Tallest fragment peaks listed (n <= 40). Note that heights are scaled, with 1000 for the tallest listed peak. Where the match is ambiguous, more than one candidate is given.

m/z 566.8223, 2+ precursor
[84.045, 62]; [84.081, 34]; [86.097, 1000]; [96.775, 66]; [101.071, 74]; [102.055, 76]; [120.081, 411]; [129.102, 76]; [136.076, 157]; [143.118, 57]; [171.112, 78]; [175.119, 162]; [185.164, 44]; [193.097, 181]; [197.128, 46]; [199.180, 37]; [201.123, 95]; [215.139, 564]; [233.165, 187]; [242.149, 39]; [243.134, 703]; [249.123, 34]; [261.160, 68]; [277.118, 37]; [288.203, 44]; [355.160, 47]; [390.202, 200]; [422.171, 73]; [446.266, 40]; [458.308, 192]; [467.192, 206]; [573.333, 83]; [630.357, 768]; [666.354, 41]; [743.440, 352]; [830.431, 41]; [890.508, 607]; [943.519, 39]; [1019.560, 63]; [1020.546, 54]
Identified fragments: 175.119 = y1 +R | 288.203 = y2 +L | 458.308 = y4 +AV | 573.333 = y5 +D | 630.357 = y6 +G | 743.440 = y7 +L | 890.508 = y8 +F | 1019.560 = y9 +E | 243.134 = b2 +LE | 390.202 = b3 +F | 215.139 = a2 | 143.118 = int LG-28 | 171.112 = int LG | 233.165 = int FL-28 | 249.123 = int EF-28 | 261.160 = int FL | 277.118 = int EF | 84.045 = imm. E-18 | 86.097 = imm. L/I | 102.055 = imm. E | 120.081 = imm. F
Rank 1: LEFLGDAVLR
Match confidence: very high
Lower-ranked matches: none
Chemical formula: C52H85N13O15 | Theoretical neutral mass: 1131.6288 Da | Mass error: +1.1 ppm | Intensity explained: 81% | Residues whose order the peaks leave open: A7-V8

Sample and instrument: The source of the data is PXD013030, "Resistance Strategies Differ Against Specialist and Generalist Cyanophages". Sample details: organism: Synechococcus; treatment: cyanophage infection. Enzymatic digestion was performed using trypsin. Acquisition: HCD on Q Exactive.